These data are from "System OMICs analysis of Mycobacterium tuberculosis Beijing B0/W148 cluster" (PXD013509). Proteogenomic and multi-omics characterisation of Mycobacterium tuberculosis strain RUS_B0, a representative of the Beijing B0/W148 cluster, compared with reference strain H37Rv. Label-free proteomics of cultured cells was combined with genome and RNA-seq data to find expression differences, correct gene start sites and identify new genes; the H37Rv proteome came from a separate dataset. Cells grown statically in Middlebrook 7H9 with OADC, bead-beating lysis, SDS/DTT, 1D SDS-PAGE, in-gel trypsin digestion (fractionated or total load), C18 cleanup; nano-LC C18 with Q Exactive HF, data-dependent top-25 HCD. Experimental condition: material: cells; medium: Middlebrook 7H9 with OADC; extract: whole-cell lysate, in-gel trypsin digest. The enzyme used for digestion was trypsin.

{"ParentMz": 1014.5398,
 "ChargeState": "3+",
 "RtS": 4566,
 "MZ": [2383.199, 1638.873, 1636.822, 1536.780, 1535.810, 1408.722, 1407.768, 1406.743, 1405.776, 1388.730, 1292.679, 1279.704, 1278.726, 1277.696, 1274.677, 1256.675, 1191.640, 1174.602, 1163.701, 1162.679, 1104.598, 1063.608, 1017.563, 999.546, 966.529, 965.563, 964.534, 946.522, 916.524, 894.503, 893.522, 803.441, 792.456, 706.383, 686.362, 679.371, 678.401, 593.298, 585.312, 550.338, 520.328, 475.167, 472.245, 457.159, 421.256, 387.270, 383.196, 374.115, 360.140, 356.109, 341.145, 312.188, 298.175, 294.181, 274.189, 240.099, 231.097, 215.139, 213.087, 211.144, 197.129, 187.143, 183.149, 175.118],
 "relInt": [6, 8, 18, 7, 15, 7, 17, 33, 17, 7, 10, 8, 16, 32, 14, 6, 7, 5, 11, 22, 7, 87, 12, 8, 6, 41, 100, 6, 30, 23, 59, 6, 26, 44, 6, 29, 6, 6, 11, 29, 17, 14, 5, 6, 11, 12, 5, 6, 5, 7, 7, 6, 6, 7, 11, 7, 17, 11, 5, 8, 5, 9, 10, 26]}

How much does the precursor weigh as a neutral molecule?
It comes to 3040.598 Da, via (m/z − 1.00728) × 3.

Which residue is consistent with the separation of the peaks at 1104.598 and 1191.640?
The gap equals 87.042 and corresponds to serine (S), which has a residue mass of 87.032.

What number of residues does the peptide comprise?
It contains 28 residues.

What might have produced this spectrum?
- LGLHVGEPITSSTLTEEDVVATIEYLVR [0.99]

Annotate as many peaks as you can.
964.534 y8, 1063.608 y9, 893.522 y7, 706.383 b7, 1406.743 y12, 1277.696 y11, 916.524 b9, 679.371 y5, 550.338 y4, 792.456 y6, 175.118 y1, 1162.679 y10, 1636.822 y14, 520.328 b5, 231.097 internal-TE, 1405.776 b14, 1535.810 y13, 1274.677 b13-H2O, 475.167 internal-TEED, 387.270 y3, 1017.563 b10, 421.256 b4, 215.139 internal-IT, 274.189 y2, 1292.679 b13, 183.149 internal-PI-CO, 187.143 internal-IT-CO, 999.546 b10-H2O, 211.144 internal-PI, 294.181 internal-PIT-H2O, 356.109 internal-EED-H2O, 1104.598 b11, 1191.640 b12, 1388.730 y12-H2O, 312.188 internal-PIT, 374.115 internal-EED, 946.522 y8-H2O, 803.441 b8, 213.087 internal-TE-H2O, 360.140 internal-TEE, 197.129 internal-IT-H2O

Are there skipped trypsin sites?
Zero missed sites.

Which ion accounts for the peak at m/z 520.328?
The signal at m/z 520.328 is annotated b5: the first 5 residues (LGLHV), charge 1+.

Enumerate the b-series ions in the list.
b4, b5, b7, b8, b9, b10, b11, b12, b13 and b14.

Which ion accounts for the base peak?
The peak at m/z 964.534 belongs to y8, i.e. the last 8 residues (ATIEYLVR), charge 1+.